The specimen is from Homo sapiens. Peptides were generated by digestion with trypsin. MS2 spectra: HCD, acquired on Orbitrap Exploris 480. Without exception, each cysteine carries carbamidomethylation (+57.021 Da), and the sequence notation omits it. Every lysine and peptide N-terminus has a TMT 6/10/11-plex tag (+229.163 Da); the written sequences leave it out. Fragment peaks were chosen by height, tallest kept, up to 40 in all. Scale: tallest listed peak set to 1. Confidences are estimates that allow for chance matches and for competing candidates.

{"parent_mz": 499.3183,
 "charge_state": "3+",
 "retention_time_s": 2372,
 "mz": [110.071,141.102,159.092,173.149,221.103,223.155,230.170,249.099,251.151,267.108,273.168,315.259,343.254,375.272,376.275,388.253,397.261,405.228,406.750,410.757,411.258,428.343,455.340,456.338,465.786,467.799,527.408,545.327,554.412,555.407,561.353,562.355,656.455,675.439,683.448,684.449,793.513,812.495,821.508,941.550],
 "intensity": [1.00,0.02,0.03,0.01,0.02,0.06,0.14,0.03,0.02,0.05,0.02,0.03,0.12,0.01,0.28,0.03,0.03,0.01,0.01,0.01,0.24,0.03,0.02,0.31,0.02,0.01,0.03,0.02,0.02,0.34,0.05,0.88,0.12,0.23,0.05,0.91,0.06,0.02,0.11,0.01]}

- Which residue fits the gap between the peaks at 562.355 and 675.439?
  The gap comes to 113.084. The residue that fits is leucine or isoleucine (L/I), residue mass 113.084.

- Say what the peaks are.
  y1+ 376.275; y2+ 562.355; y3+ 675.439; y4+ 812.495; y4++ 406.750; b1+ 343.254; b2+ 456.338; b3+ 555.407; b4+ 684.449; b5+ 821.508; b5++ 411.258; b6++ 467.799; y2-NH3+ 545.327; y2-NH3++ 273.168; a1+ 315.259; a2+ 428.343; a3+ 527.408; a4+ 656.455; a5+ 793.513; internal HI-CO 223.155; internal EH-H2O 249.099; internal HI 251.151; internal EH 267.108; imm H 110.071; imm W 159.092; whole tag 230.170

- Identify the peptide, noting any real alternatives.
  LLVEHIWK - confident, 99%

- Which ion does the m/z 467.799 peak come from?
  For m/z 467.799, the assignment is b6++: the first 6 residues (LLVEHI), charge 2+.

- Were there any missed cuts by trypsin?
  The peptide contains none.

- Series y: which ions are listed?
  y1, y2, y3 and y4.

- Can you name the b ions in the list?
  b1, b2, b3, b4, b5 and b6.